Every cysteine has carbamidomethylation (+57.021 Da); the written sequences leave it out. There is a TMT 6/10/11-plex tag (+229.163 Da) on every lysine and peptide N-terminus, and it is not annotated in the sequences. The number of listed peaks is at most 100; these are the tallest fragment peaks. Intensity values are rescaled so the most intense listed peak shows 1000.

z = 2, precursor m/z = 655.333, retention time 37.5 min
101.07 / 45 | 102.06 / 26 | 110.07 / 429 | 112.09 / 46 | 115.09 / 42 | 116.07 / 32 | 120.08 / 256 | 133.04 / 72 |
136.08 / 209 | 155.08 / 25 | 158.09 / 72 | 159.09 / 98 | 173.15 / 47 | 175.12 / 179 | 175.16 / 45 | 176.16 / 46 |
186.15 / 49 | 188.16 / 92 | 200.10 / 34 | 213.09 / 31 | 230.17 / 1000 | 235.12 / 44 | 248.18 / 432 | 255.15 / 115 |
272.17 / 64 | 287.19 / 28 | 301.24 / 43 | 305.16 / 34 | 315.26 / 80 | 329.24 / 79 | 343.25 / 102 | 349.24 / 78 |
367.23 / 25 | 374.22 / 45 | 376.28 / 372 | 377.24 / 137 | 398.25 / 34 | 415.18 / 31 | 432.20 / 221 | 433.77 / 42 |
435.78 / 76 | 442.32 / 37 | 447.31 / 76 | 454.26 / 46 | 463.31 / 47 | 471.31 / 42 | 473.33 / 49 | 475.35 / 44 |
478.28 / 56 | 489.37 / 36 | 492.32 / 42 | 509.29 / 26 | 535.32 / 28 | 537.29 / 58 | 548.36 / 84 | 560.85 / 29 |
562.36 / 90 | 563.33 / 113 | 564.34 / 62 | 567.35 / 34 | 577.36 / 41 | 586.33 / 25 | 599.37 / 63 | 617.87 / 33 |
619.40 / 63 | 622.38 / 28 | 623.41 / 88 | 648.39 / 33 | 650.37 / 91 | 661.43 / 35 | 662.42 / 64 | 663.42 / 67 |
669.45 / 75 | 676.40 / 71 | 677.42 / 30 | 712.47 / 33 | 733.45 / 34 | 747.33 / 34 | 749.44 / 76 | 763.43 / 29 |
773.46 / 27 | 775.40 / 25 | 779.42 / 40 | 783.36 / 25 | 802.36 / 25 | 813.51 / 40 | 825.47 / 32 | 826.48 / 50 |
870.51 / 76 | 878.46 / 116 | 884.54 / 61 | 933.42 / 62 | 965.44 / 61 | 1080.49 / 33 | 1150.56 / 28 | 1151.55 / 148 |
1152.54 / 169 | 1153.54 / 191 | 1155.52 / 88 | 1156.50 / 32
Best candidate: FWLSDCPR
Probability correct: 99%
Source protein: Ankyrin-1 (ANK1, P16157) | Order not shown by the fragments: W2-L3
Annotation:
* 112.09 = immonium R-NH3
* 120.08 = immonium F
* 133.04 = immonium C(cam)
* 158.09 = y1-NH3
* 159.09 = immonium W
* 175.12 = y1
* 230.17 = tag ion
* 255.15 = y2-NH3
* 272.17 = y2
* 349.24 = a1
* 377.24 = b1
* 415.18 = y3-NH3
* 432.20 = y3
* 535.32 = a2
* 676.40 = b3
* 763.43 = b4
* 878.46 = b5
* 933.42 = y7

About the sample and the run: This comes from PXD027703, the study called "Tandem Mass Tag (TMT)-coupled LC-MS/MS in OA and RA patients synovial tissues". Taxonomy: Homo sapiens. Synovial tissue lysed in SDT buffer (SDS, Tris, DTT), trypsin digestion, TMT labelling, high pH reversed-phase fractionation into fractions, LC-MS/MS on Q Exactive. Sample conditions: run type: fraction series; material: synovial tissue; mixed groups: rheumatoid arthritis pools and osteoarthritis pools; extract: high pH reversed-phase peptide fraction. Digested with trypsin. The mass spectrometer used was Q Exactive, with HCD as the fragmentation method.